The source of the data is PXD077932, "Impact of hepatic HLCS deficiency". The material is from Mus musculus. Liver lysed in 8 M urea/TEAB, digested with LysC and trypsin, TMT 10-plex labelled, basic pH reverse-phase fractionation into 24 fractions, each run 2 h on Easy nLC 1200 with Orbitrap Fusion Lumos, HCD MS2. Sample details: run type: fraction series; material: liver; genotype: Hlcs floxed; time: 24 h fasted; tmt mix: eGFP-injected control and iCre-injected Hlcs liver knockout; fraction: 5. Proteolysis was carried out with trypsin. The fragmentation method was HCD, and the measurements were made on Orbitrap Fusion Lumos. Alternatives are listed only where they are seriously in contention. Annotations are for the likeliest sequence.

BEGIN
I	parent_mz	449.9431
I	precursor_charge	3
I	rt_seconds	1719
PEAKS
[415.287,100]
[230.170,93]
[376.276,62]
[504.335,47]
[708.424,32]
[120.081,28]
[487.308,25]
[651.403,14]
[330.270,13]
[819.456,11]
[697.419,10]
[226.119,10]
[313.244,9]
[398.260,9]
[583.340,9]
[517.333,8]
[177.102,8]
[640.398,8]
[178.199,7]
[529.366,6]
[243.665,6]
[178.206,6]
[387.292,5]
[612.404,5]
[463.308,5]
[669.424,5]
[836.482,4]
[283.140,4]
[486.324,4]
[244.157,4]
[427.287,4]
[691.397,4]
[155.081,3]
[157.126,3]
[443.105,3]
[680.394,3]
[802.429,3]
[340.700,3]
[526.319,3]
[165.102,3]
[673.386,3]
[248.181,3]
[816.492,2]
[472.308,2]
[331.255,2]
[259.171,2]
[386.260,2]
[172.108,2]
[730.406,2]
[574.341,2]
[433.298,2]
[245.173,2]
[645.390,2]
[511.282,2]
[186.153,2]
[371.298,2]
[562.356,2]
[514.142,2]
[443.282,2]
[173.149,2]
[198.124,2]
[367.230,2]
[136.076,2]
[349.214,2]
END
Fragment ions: b2 = 415.287; whole tag = 230.170; y1 = 376.276; y2 = 504.335; y4 = 708.424; imm F = 120.081; y2-NH3 = 487.308; y3 = 651.403; a1 = 330.270; y5-NH3 = 819.456; b5 = 697.419; internal PQ = 226.119; b2-NH3 = 398.260; b4 = 640.398; a2 = 387.292; a4 = 612.404; a5 = 669.424; y5 = 836.482; internal GPQ = 283.140; y2-H2O = 486.324; y2-NH3(2+) = 244.157; y4-NH3 = 691.397; internal GP = 155.081; b5-NH3 = 680.394; b5-NH3(2+) = 340.700; internal PQ-CO = 198.124; b5(2+) = 349.214
Matches:
  [TMT6plex]-KGPQGFQK[TMT6plex] (confidence 0.85)
  K[TMT6plex]GPQGFQK[TMT6plex] (confidence 0.05)
Modified residues: a TMT 6/10/11-plex tag on the N-terminus and a TMT 6/10/11-plex tag on K8
Calculated mass: 1346.8076 Da
Mass error: -0.1 ppm
Share of listed intensity explained: 80%
Taxon: Mus musculus
Neutral mass: 1346.807 Da
Residues whose order the peaks leave open: K1-G2